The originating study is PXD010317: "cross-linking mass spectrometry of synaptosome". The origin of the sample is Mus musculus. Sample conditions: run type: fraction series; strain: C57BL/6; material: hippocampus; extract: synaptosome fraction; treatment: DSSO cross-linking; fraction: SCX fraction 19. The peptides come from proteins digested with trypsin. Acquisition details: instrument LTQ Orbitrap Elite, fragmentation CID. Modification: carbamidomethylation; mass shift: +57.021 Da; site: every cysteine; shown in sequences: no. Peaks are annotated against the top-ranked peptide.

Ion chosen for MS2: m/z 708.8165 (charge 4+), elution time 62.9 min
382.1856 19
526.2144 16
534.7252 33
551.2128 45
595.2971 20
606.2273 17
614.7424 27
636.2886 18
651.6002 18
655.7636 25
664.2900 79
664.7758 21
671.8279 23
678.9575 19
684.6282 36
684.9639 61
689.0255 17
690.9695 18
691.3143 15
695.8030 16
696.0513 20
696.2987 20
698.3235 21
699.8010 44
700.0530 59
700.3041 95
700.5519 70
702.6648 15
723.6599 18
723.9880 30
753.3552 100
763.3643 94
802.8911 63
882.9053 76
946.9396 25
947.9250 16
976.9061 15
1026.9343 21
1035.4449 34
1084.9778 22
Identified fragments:
| m/z | ion |
|---|---|
| 551.21 | y4 |
| 664.29 | y5 |
| 763.36 | y6 |
| 382.19 | y6²⁺ |
| 671.83 | y12²⁺ |
| 753.36 | y13²⁺ |
| 802.89 | y14²⁺ |
| 882.91 | y15²⁺ |
| 946.94 | y16²⁺ |
| 534.73 | b9²⁺ |
| 614.74 | b10²⁺ |
| 1035.44 | b18²⁺ |
| 1084.98 | b19²⁺ |
| 723.66 | b19³⁺ |
| 526.21 | b9-NH3²⁺ |
| 606.23 | b10-NH3²⁺ |
| 655.76 | b11-NH3²⁺ |
| 976.91 | b17-H2O²⁺ |
| 1026.93 | b18-NH3²⁺ |
| 723.99 | b19³⁺+i |
Shortlist:
1) N(deam)HRESNSNQCVYAAHNSVVIDECK (0.35)
2) NHRESN(deam)SNQCVYAAHNSVVIDECK (0.30)
3) NHRESNSN(deam)QCVYAAHNSVVIDECK (0.20)
The site of the modification is ambiguous.
Observed mass: 2831.237 Da